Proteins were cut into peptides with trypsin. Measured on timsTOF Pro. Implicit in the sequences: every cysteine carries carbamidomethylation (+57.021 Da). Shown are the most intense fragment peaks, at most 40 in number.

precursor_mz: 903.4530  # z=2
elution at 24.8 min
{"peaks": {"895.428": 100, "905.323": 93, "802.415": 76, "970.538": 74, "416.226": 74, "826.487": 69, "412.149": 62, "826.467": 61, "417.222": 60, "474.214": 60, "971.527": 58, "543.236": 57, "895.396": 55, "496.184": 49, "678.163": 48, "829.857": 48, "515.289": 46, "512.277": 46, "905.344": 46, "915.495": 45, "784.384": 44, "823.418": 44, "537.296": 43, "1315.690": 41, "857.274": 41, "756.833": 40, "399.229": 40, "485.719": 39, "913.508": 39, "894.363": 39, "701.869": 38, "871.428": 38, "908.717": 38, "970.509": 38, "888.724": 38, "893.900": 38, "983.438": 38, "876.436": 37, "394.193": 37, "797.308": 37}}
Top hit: TTTTSSSGLGSPTIVGSPR (confidence 90%)
Formula: C74H128N22O30
Bond coverage: 6 of 18
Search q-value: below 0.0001
Measured neutral mass: 1804.891 Da
Specificity: one end was not made by the enzyme
Fragment assignments: {"y_4": 416.226, "y_5": 515.289, "y_8": 826.487, "y_9": 913.508, "y_10": 970.538, "y_17²⁺": 802.415, "b_5-H2O": 474.214}